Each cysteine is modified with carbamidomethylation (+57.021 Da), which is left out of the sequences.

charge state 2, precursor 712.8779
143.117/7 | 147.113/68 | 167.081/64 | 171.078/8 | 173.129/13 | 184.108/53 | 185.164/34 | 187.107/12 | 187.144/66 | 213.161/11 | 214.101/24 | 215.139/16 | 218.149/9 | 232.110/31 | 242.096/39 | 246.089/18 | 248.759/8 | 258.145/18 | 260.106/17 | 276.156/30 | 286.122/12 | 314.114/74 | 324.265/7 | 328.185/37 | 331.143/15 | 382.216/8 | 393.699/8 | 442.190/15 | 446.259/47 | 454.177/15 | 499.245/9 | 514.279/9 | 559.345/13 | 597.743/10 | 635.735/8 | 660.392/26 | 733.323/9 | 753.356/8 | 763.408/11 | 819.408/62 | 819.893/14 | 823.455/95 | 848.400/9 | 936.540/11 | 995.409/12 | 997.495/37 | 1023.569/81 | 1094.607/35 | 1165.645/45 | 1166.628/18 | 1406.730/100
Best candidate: QMAASLYTLGLEK [99%]
Chemical formula: C63H105N15O20S; Mass error: +2.2 ppm; Backbone bonds with an ion: 10 of 12; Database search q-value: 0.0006; Organism: Caenorhabditis elegans; Residues the ladder does not order: Q1-M2, G10-L11
Assignments: 147.113 (y1), 276.156 (y2), 446.259 (y4), 559.345 (y5), 660.392 (y6), 823.455 (y7), 936.540 (y8), 1023.569 (y9), 1094.607 (y10), 1165.645 (y11), 260.106 (b2), 331.143 (b3), 258.145 (y2-H2O), 242.096 (b2-H2O), 314.114 (b3-NH3), 848.400 (b8-H2O), 232.110 (a2), 187.144 (int(TL-CO)), 215.139 (int(TL))

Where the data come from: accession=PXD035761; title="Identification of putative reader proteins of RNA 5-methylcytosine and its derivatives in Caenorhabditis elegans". Organism(s): Caenorhabditis elegans. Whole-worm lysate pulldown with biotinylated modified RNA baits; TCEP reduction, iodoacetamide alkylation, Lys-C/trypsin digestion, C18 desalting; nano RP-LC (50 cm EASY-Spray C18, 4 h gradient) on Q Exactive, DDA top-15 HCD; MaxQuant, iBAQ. Experimental condition: material: whole worm lysate, RNA bait pulldown; time: gravid adult; medium: NGM plates with E. coli HB101. Protein cleavage by trypsin. The measurements were made on Q Exactive. Multiply charged fragments may be listed at their singly charged m/z, since the data were charge-deconvoluted.